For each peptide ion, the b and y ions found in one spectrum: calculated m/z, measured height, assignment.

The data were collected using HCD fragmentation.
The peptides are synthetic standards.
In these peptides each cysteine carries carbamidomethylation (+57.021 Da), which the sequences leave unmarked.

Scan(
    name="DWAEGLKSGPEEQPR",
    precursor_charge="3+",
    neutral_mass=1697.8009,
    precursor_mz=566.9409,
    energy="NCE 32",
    mz_array=np.array([175.119, 272.172, 302.114, 373.151, 378.188, 400.230, 406.698, 450.215, 502.193, 514.262, 529.273, 559.215, 570.804, 599.315, 658.315, 663.836, 699.355, 755.368, 812.390, 899.422, 1027.517, 1197.622]),
    intensity_array=np.array([5, 10, 54, 10, 5, 7, 1, 1, 1, 28, 8, 1, 5, 33, 3, 34, 100, 13, 25, 51, 10, 2]),
    ann=["y1", "y2", "b2", "b3", "y6²⁺", "y3", "y7²⁺", "y8²⁺", "b4", "y9²⁺", "y4", "b5", "y10²⁺", "y11²⁺", "y5", "y12²⁺", "y13²⁺", "y6", "y7", "y8", "y9", "y11"]
)

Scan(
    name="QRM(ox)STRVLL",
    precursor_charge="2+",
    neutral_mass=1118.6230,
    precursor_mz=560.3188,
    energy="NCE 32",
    mz_array=np.array([245.186, 285.167, 388.695, 494.771, 500.355, 601.403, 688.435, 835.471]),
    intensity_array=np.array([83, 55, 72, 79, 44, 87, 100, 49]),
    ann=["y2", "b2", "b6²⁺", "b8²⁺", "y4", "y5", "y6", "y7"]
)

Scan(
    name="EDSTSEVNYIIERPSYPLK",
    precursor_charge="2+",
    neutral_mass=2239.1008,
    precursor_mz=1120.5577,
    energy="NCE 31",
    mz_array=np.array([147.113, 245.077, 260.197, 332.109, 357.250, 433.157, 520.189, 520.313, 649.231, 689.890, 704.398, 746.912, 748.300, 796.446, 860.499, 860.967, 862.342, 904.483, 955.007, 989.541, 990.963, 998.523, 1025.406, 1056.036, 1102.625, 1138.490, 1215.710, 1378.773, 1492.816, 1536.718, 1591.884, 1720.927, 1807.959, 1883.866]),
    intensity_array=np.array([19, 7, 8, 6, 65, 5, 4, 11, 18, 5, 26, 7, 7, 16, 33, 6, 7, 20, 15, 43, 6, 59, 20, 10, 90, 8, 64, 45, 100, 14, 41, 18, 19, 26]),
    ann=["y1", "b2", "y2", "b3", "y3", "b4", "b5", "y4", "b6", "y11²⁺", "y6", "y12²⁺", "b7", "y13²⁺", "y7", "y14²⁺", "b8", "y15²⁺", "y16²⁺", "y8", "b17²⁺", "y17²⁺", "b9", "y18²⁺", "y9", "b10", "y10", "y11", "y12", "b13", "y13", "y14", "y15", "b16"]
)

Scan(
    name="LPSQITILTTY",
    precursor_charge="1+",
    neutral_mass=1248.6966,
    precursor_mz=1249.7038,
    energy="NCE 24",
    mz_array=np.array([211.144, 384.177, 426.235, 497.261, 539.319, 610.345, 640.366, 711.392, 753.451, 824.476, 866.535, 952.535, 967.582, 1039.567, 1068.630, 1136.620]),
    intensity_array=np.array([1, 1, 17, 1, 26, 1, 33, 3, 100, 3, 83, 2, 33, 2, 28, 2]),
    ann=["b2", "y3", "b4", "y4", "b5", "y5", "b6", "y6", "b7", "y7", "b8", "y8", "b9", "y9", "b10", "y10"]
)

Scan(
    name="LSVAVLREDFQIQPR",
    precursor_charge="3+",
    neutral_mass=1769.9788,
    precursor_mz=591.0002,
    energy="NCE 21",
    mz_array=np.array([175.119, 200.619, 201.123, 257.161, 272.172, 300.192, 321.190, 370.245, 371.229, 394.724, 400.230, 434.766, 470.297, 492.280, 513.314, 565.814, 583.381, 594.810, 629.843, 641.373, 651.352, 686.385, 700.886, 736.404, 739.482, 750.414, 785.939, 788.441, 829.455, 868.525, 903.468, 983.552, 1032.511, 1130.620, 1258.679]),
    intensity_array=np.array([1, 1, 26, 1, 5, 7, 2, 2, 9, 2, 8, 1, 5, 4, 11, 3, 1, 10, 9, 7, 40, 2, 49, 100, 1, 2, 86, 3, 43, 1, 1, 2, 1, 2, 1]),
    ann=["y1", "y3²⁺", "b2", "y4²⁺", "y2", "b3", "y5²⁺", "b7²⁺", "b4", "y6²⁺", "y3", "b8²⁺", "b5", "b9²⁺", "y4", "b10²⁺", "b6", "y9²⁺", "b11²⁺", "y5", "y10²⁺", "b12²⁺", "y11²⁺", "y12²⁺", "b7", "b13²⁺", "y13²⁺", "y6", "y14²⁺", "b8", "y7", "b9", "y8", "b10", "b11"]
)